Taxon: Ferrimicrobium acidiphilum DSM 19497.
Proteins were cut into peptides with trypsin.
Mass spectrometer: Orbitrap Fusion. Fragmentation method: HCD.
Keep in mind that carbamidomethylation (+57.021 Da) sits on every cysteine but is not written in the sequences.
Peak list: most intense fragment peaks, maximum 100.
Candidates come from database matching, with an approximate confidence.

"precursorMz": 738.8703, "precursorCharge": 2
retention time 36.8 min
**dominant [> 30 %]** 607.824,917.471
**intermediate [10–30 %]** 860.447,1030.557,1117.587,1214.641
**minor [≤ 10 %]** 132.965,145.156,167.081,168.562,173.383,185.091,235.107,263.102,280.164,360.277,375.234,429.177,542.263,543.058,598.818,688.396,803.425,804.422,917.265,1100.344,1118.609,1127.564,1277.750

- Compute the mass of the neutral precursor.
  Neutral mass: 1475.726 Da; formula: (m/z − 1.00728) × 2.

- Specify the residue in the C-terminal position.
  R, that is, arginine.

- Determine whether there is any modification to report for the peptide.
  No modification to report.

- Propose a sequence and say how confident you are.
  DFPSIGGDEAISLR
How sure: 99%

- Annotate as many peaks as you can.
  375.234 y3
688.396 y6
803.425 y7
860.447 y8
917.471 y9
1030.557 y10
1117.587 y11
1214.641 y12
607.824 y12++
263.102 b2
598.818 y12-H2O++
429.177 b4-H2O
542.263 b5-H2O
235.107 a2
167.081 PS-H2O internal
185.091 PS internal